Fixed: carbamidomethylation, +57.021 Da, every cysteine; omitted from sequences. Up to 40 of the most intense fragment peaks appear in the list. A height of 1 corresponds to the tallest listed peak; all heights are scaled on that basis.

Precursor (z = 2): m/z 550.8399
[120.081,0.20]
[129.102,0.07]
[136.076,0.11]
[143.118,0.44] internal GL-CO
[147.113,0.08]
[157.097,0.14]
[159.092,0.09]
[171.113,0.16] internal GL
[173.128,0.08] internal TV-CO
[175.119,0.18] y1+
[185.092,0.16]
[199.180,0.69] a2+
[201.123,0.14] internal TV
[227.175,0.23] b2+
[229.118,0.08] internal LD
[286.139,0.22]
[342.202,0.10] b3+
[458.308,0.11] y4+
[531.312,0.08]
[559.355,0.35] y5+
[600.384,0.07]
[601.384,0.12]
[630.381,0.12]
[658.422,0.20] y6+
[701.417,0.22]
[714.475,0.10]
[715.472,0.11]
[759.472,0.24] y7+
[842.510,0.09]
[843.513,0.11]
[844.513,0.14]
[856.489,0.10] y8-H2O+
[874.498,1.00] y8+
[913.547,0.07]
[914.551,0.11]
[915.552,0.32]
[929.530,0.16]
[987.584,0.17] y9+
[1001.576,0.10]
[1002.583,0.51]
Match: LLDTVTGLIR, 99%
Modifications: none
Intensity explained: 55%
Bond coverage: 7 of 9
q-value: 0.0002
Neutral mass: 1099.665 Da
Residues the ladder does not order: G7-I9

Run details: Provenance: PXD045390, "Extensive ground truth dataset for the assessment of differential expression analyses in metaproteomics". Proteins were subjected to digestion with trypsin. The spectra come from Orbitrap Exploris 480, and fragmentation was by HCD.